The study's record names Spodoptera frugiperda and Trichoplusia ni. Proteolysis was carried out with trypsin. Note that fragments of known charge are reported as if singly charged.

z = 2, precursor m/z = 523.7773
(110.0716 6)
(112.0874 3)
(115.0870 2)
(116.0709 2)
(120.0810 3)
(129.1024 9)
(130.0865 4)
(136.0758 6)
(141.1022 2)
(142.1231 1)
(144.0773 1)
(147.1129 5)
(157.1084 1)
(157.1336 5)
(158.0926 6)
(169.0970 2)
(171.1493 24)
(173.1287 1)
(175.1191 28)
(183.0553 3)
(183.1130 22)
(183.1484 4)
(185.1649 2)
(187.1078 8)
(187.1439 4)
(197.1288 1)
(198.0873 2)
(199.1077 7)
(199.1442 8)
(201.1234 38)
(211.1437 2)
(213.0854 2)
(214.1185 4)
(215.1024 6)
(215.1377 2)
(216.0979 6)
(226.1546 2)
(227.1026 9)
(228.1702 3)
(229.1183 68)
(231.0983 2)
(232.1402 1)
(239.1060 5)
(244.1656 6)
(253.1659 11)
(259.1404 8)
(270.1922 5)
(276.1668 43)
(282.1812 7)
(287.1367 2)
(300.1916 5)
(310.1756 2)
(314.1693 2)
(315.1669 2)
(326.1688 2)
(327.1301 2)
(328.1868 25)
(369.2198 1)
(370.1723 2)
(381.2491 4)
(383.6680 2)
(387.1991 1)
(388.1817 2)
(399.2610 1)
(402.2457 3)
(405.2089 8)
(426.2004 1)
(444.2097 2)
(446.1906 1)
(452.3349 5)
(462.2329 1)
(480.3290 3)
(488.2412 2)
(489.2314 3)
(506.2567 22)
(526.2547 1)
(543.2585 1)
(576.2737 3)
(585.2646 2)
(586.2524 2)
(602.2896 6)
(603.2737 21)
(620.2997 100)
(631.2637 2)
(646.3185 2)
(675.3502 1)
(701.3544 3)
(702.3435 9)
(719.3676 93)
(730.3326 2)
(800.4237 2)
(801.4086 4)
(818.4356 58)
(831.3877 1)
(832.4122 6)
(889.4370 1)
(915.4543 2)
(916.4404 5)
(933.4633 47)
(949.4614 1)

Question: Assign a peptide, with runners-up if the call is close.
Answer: LDVVNTETR
Chance of being right: 0.99

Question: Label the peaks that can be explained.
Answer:
620.2997  y5
719.3676  y6
229.1183  b2
818.4356  y7
933.4633  y8
276.1668  y2
201.1234  a2
175.1191  y1
328.1868  b3
171.1493  int(VV-CO)
506.2567  y4
603.2737  y5-NH3
702.3435  y6-NH3
187.1078  int(DV-CO)
259.1404  y2-NH3
405.2089  y3
199.1442  int(VV)
158.0926  y1-NH3
215.1024  int(DV)
602.2896  y5-H2O
216.0979  int(NT)
300.1916  a3
916.4404  y8-NH3
214.1185  int(VN)
801.4086  y7-NH3
701.3544  y6-H2O
489.2314  y4-NH3
112.0874  immonium R-NH3
388.1817  y3-NH3
915.4543  y8-H2O
315.1669  int(VNT)
231.0983  int(TE)
198.0873  int(NT-H2O)
488.2412  y4-H2O
310.1756  b3-H2O
444.2097  int(VNTE)
213.0854  int(TE-H2O)
800.4237  y7-H2O
314.1693  int(DVV)
157.1084  y1-H2O
446.1906  int(NTET)
387.1991  y3-H2O